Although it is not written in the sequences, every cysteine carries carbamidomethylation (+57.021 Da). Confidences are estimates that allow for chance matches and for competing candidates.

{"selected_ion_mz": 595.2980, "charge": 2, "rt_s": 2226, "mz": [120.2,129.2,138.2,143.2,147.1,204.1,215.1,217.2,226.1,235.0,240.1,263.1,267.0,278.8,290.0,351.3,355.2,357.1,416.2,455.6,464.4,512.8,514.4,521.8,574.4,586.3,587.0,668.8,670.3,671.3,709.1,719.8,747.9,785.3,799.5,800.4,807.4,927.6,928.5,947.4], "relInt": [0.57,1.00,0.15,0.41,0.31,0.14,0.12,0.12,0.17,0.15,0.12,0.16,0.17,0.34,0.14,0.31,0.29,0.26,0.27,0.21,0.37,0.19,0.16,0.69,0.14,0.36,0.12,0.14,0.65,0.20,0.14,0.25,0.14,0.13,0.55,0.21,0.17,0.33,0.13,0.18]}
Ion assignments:
129.2: y1-H2O
147.1: y1
235.0: a2
263.1: b2
351.3: y3
464.4: y8^2+
514.4: y4
521.8: y9^2+
586.3: precursor-H2O^2+
670.3: y6
671.3: y6 isotope
799.5: y7
800.4: y7 isotope
927.6: y8
928.5: y8 isotope
Matches:
* FDKEGVYGFK - 99%
Modifications: none
Explained intensity: 52%
Bonds covered: 7 of 9
Neutral mass: 1188.581 Da

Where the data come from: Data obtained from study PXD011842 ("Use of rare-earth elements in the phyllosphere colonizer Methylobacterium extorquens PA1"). The sample was prepared from Methylorubrum extorquens PA1. Experimental condition: strain: PA1; material: bacterial cells; setting: in planta (Arabidopsis thaliana phyllosphere). Enzymatic digestion was performed using trypsin. Mass spectrometer Orbitrap Fusion, fragmentation HCD. Fragment tolerance: 0.5 m/z.